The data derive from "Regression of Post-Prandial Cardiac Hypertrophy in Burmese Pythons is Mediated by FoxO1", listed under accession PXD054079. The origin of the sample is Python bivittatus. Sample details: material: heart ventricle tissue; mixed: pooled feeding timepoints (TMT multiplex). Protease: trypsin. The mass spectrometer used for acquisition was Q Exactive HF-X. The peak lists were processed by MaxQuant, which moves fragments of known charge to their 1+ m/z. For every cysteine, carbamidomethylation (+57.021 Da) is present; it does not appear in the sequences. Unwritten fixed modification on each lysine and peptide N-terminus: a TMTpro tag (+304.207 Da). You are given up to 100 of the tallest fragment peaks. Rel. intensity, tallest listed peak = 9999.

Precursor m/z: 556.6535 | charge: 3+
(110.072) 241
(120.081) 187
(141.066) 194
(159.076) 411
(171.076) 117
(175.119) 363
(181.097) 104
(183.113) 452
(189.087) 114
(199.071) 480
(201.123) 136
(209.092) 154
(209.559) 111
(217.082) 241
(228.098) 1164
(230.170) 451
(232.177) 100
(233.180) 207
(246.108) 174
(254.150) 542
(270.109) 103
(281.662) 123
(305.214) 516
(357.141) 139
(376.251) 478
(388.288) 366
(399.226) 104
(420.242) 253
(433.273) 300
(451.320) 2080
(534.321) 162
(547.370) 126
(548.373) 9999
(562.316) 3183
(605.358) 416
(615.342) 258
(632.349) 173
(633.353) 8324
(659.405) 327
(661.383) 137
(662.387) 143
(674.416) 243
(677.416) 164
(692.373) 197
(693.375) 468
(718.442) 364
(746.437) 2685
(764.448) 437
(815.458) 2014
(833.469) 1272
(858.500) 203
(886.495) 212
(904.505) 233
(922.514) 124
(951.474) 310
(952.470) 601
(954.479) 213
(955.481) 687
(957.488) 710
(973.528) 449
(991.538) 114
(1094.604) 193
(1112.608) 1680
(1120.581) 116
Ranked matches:
1. AGEAISASEPK, 99%
Modifications: only the fixed ones; Calculated mass: 1666.9387 Da; Precursor mass error: -0.0 ppm; Explained intensity: 79%; Bonds covered: 10 of 10; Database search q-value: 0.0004; Protein match: Titin (TTN, A0A9F5I8Y1); Residues: 3883-3893; Protein's organism: Python bivittatus
Peak identities:
- y(2), 548.373
- b(4), 633.353
- b(3), 562.316
- b(5), 746.437
- y(1), 451.320
- b(6)-H2O, 815.458
- b(6), 833.469
- int(SAS-H2O), 228.098
- tag ion, 305.214
- int(SE-H2O), 199.071
- b(1), 376.251
- int(IS-H2O), 183.113
- b(8)-H2O, 973.528
- y(4), 764.448
- a(4), 605.358
- int(SA), 159.076
- a(5), 718.442
- y(3)-H2O, 659.405
- b(2), 433.273
- b(4)-H2O, 615.342
- int(SE), 217.082
- b(7), 904.505
- b(7)-H2O, 886.495
- int(SA-H2O), 141.066
- int(SAS), 246.108
- y(3), 677.416
- a(3), 534.321
- int(IS), 201.123
- y(6), 922.514
- b(9), 1120.581
- b(8), 991.538
- int(SE-CO), 189.087